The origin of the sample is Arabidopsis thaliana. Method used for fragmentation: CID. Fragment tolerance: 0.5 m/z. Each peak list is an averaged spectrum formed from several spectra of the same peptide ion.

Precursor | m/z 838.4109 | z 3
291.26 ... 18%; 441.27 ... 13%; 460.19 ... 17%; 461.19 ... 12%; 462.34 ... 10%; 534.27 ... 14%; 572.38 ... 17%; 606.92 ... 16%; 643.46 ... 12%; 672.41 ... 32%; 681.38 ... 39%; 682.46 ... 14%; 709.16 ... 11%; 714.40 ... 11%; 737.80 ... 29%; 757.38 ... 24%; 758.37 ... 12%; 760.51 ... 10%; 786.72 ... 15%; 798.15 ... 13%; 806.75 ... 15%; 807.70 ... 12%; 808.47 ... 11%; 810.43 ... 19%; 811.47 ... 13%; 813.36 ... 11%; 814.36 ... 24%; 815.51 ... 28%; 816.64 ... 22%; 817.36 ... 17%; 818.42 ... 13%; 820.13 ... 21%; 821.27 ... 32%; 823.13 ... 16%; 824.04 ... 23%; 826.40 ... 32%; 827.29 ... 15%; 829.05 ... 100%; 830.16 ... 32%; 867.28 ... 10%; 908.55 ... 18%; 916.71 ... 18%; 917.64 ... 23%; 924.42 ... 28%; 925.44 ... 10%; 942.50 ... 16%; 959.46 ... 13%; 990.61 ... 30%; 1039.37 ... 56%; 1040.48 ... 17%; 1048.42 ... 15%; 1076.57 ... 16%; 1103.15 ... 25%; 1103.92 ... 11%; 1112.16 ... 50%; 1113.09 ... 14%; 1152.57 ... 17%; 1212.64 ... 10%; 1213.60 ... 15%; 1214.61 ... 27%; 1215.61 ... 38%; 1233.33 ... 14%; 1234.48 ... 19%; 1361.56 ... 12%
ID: (+144.10)-GLASGLNGQNSSMIDGGEFDGAK(+144.10)
Match probability: 99%
Molecular formula: C99[13C]6H169N29[15N]2O38S | Monoisotopic mass: 2512.2108 Da | Matched intensity: 45% | Taxon: Arabidopsis thaliana
Assigned peaks: [(291.26, "y1"), (534.27, "y4"), (572.38, "b11(2+)"), (606.92, "b12-18(2+)"), (643.46, "b6"), (672.41, "b13-18(2+)"), (681.38, "y5"), (682.46, "y5 M+1"), (737.80, "b14(2+)"), (757.38, "b7"), (758.37, "b7 M+1"), (810.43, "y6"), (814.36, "b8"), (824.04, "b16(2+)"), (867.28, "y7"), (924.42, "y8"), (925.44, "y8 M+1"), (942.50, "b9"), (990.61, "b19(2+)"), (1039.37, "y9"), (1040.48, "y9 M+1"), (1048.42, "b20(2+)"), (1076.57, "b21(2+)"), (1103.15, "b22-18(2+)"), (1112.16, "b22(2+)"), (1152.57, "y10"), (1361.56, "b13")]